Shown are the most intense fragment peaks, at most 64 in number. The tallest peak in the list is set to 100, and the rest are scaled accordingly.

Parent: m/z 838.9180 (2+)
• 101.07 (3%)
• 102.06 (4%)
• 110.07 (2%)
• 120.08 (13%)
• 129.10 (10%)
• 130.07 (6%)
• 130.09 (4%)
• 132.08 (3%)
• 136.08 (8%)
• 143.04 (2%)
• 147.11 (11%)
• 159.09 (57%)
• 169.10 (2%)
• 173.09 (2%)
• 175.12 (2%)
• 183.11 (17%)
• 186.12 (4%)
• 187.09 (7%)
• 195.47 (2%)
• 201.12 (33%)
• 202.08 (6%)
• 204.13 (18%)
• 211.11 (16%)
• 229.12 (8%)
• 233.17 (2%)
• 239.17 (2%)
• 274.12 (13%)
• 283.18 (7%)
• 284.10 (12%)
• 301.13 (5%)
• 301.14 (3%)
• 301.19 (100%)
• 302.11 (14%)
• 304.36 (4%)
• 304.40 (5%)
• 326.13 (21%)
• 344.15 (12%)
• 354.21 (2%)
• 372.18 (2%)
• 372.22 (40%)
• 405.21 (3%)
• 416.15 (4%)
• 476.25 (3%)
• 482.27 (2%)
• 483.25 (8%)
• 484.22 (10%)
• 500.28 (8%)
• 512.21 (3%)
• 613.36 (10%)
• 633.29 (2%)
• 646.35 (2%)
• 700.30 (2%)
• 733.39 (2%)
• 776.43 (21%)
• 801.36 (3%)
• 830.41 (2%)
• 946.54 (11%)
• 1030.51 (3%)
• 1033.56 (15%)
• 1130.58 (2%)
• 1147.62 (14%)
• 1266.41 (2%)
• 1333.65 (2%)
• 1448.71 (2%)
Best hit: EVDWNSGIYLQAPGK (prob. 99%)
Modified residues: none; Monoisotopic mass: 1675.8206 Da; Matched intensity: 81%; From protein: Peridinin-chlorophyll a-binding protein (PCP, A0A2U8YM09); Residues the ladder does not order: E1-V2, G7-I8
Interpreted peaks: 301.19 y(3), 159.09 immonium W, 372.22 y(4), 201.12 a(2), 326.13 b(3)-H2O, 776.43 y(7), 204.13 y(2), 211.11 b(2)-H2O, 1033.56 y(10), 302.11 int. DW, 1147.62 y(11), 274.12 int. DW-CO, 344.15 b(3), 147.11 y(1), 946.54 y(9), 613.36 y(6), 129.10 y(1)-H2O, 483.25 y(5)-NH3, 136.08 immonium Y, 229.12 b(2), 500.28 y(5), 283.18 y(3)-H2O, 202.08 int. NS, 301.13 int. WN, 130.09 y(1)-NH3, 416.15 int. DWN, 102.06 a(1), 186.12 y(2)-H2O, 405.21 int. YLQ, 512.21 b(4)-H2O, 101.07 immonium Q, 476.25 int. YLQA, 169.10 int. AP, 1448.71 y(13), 1130.58 y(11)-NH3, 354.21 y(4)-H2O, 830.41 p-NH3++

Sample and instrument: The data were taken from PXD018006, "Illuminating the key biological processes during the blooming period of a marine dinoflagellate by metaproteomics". The sample was sourced from Prorocentrum donghaiense. The sample: material: cells (field phytoplankton); setting: coastal sea, dinoflagellate bloom area; extract: tryptic peptides, high-pH reversed-phase fraction. Proteolysis: trypsin. Peptides were fragmented with HCD and the spectra were recorded on Q Exactive HF.